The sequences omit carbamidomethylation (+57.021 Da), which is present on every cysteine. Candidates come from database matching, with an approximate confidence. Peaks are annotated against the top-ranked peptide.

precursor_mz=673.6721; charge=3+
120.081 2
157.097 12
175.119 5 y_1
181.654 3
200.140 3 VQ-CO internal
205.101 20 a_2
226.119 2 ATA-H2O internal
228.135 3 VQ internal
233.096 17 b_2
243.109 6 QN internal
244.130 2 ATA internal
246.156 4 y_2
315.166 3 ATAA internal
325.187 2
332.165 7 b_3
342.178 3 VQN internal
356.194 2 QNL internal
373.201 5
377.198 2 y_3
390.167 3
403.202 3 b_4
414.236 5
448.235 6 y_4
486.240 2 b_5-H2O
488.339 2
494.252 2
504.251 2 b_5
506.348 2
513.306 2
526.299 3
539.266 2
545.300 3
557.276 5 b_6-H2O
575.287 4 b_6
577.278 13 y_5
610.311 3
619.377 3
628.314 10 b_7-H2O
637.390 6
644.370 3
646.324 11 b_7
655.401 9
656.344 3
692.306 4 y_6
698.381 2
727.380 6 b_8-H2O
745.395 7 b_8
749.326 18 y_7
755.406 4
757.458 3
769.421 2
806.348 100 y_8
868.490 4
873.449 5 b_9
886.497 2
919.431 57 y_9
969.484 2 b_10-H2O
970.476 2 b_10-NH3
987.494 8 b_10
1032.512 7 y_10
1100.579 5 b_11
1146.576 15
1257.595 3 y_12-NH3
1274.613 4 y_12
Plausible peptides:
1. TMVATAAVQNLLGGDEAMAR (99%)
Monoisotopic mass: 2017.9925 Da
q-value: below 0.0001
Organism: Mycobacterium tuberculosis
Precursor neutral mass: 2017.994 Da
Order not fixed by the main ion series: T1-M2

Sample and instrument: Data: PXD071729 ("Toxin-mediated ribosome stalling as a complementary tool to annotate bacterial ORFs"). organism=Mycobacterium tuberculosis H37Rv. Digestion: trypsin. MS instrument: Orbitrap Eclipse.